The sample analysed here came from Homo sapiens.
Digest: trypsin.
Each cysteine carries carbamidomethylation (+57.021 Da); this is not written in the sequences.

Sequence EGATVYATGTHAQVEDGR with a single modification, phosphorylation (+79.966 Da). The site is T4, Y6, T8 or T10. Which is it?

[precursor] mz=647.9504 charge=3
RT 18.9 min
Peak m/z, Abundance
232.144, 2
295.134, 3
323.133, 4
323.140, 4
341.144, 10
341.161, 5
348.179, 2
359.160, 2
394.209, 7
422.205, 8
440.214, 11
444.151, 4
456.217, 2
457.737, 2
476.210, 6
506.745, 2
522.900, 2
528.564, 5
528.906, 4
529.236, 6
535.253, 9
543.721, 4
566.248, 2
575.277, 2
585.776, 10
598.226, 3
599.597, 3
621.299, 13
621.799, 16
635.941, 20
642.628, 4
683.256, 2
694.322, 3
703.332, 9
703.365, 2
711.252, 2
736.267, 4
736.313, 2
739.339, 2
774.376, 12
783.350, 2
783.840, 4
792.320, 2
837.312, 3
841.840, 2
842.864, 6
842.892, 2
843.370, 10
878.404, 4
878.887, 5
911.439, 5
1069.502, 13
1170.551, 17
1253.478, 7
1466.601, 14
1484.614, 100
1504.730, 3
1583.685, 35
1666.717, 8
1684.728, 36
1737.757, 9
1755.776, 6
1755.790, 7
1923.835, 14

It is Y6, and not T4, that fits b4 at 359.160, y13 at 1484.614 and y14 at 1583.685. The signal assigned to y11++ at 585.776 and y11 at 1170.551 is compatible with Y6 and not with T8. Evidence: y11++ at 585.776, y10 at 1069.502 and y11 at 1170.551. Fits Y6. Does not fit T10. The site is Y6, that is, EGATVY[Phospho]ATGTHAQVEDGR.

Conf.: 98%
Ion assignments:
ion	m/z
y2	232.144
y4	476.210
y5	575.277
y6	703.332
y7	774.376
y8	911.439
y8++	456.217
y9++	506.745
y10	1069.502
y10++	535.253
y11	1170.551
y11++	585.776
y12++	621.299
y13	1484.614
y14	1583.685
y15	1684.728
y15++	842.864
y16	1755.776
y16++	878.404
b4	359.160
y13-H2O	1466.601
y14-H2O++	783.350
y14-NH3++	783.840
y15-H2O	1666.717
y16-H2O	1737.757
b4-H2O	341.144
b5-H2O	440.214
b6-H2O	683.256
int(TVY[Phospho])	444.151
y12++ iso1	621.799
y15++ iso1	843.370